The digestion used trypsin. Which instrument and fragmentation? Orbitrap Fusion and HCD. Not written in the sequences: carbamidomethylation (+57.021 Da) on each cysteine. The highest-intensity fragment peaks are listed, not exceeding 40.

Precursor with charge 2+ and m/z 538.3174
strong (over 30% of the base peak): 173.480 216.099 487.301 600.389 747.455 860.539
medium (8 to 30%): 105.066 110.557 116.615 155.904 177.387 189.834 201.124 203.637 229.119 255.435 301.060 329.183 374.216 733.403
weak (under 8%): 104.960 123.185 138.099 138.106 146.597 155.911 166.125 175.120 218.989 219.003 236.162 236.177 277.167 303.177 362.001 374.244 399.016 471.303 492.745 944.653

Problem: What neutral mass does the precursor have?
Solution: The neutral mass is 1074.620 Da, from (m/z − 1.00728) × 2.

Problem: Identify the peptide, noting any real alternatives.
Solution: SQIFLLAAGR (very strong, 99%)

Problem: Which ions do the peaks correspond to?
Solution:
* 175.120 = y1
* 216.099 = b2
* 303.177 = y3
* 329.183 = b3
* 374.216 = y4
* 374.244 = internal-IFL
* 487.301 = y5
* 600.389 = y6
* 747.455 = y7
* 860.539 = y8

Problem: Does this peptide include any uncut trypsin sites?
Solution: No site was missed.

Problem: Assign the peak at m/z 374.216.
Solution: Identity of m/z 374.216: y4 - the last 4 residues (AAGR), charge 1+.

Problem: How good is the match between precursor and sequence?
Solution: We calculate m/z 538.3166, so the error is +1.5 ppm.